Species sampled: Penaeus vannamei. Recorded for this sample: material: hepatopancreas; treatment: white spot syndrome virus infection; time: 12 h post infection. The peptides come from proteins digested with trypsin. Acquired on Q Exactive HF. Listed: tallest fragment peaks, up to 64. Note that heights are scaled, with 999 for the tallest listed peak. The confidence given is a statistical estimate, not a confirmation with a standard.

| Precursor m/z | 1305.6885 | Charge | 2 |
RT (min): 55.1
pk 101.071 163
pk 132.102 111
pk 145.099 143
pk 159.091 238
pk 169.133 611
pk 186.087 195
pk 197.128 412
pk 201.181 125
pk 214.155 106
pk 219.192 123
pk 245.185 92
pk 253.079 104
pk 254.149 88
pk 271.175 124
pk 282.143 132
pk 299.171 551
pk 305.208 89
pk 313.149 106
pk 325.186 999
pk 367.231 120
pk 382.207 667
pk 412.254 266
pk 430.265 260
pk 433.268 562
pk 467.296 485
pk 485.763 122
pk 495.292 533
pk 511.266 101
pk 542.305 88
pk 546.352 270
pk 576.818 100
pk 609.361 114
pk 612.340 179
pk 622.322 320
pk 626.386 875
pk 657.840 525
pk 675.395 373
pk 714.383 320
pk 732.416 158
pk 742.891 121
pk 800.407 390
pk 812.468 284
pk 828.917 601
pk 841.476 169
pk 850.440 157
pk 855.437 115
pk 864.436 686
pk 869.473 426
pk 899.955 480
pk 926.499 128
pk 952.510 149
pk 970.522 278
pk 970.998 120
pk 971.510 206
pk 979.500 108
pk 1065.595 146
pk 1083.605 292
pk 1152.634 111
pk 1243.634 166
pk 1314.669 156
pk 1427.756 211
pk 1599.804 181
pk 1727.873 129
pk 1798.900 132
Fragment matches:
* 101.071 = imm(Q)
* 132.102 = y1+
* 159.091 = imm(W)
* 169.133 = internal PV-CO
* 186.087 = internal QG
* 197.128 = internal PV
* 245.185 = y2+
* 299.171 = internal QGL
* 325.186 = internal PVQ
* 382.207 = internal PVQG
* 412.254 = y4-H2O+
* 430.265 = y4+
* 433.268 = b1+
* 495.292 = internal PVQGL
* 511.266 = internal WPVQ
* 546.352 = b2+
* 609.361 = y6-NH3+
* 626.386 = y6+
* 675.395 = b3+
* 732.416 = b4+
* 742.891 = b11++
* 800.407 = b12++
* 812.468 = y7+
* 828.917 = b13++
* 841.476 = a5+
* 855.437 = b14-H2O++
* 864.436 = b14++
* 869.473 = b5+
* 899.955 = b15++
* 952.510 = b6-H2O+
* 970.522 = b6+
* 1065.595 = b7-H2O+
* 1083.605 = b7+
* 1243.634 = b8+
* 1314.669 = b9+
* 1427.756 = b10+
* 1599.804 = b12+
* 1727.873 = b14+
* 1798.900 = b15+
Likeliest peptide: [+304.2054]-QIEGHTIC[+57.0215]ALGDGAAWPVQGLI - 0.99
Modifications: an iTRAQ 8-plex tag on the N-terminus and carbamidomethylation on C8
Mass error: +1.8 ppm
Explained intensity: 75%
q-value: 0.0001
Neutral mass: 2609.362 Da